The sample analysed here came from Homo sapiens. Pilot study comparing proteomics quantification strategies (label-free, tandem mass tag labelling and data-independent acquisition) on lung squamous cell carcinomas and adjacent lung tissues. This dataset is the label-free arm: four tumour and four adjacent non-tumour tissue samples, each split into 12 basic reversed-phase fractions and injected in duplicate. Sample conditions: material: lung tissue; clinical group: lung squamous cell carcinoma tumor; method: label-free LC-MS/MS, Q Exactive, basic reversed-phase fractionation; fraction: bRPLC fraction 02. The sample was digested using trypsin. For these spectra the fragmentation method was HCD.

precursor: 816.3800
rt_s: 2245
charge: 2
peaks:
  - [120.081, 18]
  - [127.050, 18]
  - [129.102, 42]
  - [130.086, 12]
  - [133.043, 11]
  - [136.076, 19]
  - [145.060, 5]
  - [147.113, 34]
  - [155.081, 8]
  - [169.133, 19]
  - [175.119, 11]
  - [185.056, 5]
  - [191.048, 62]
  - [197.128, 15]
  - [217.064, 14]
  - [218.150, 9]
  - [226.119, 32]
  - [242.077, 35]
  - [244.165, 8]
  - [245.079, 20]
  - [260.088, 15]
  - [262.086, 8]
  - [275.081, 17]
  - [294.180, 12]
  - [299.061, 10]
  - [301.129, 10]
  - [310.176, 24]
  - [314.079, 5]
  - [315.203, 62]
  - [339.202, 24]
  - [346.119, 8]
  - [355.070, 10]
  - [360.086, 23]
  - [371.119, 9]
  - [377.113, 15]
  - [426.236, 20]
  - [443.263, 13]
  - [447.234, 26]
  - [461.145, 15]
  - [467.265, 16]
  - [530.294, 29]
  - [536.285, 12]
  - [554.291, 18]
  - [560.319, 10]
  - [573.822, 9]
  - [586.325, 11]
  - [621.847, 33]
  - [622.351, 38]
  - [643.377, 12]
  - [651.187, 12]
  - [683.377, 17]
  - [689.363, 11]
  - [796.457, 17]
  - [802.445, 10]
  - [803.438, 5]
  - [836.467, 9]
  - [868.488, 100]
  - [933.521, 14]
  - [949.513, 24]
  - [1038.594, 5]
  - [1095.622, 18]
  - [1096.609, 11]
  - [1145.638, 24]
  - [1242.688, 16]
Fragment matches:
129.102  y1-H2O
130.086  y1-NH3
133.043  immonium C(cam)
147.113  y1
191.048  b1
218.150  y2
262.086  b2
275.081  int. C[Carbamidomethyl]GG
315.203  y3
339.202  int. LPQ
377.113  b3
426.236  y4-NH3
443.263  y4
530.294  y5
554.291  int. PQISQ
643.377  y6
651.187  b6
868.488  y8
1038.594  y10
1095.622  y11
ID: [Carbamyl]-M[Oxidation]ADC[Carbamidomethyl]GGLPQISQPAK (confidence 0.99)
Modifications: carbamylation on the N-terminus, oxidation on M1 and carbamidomethylation on C4; Molecular formula: C66H110N20O24S2; Matched intensity: 44%; Cleavages seen: 13 of 14; Protein match: Protein NDRG1 (NDRG1, Q92597); Protein's organism: Homo sapiens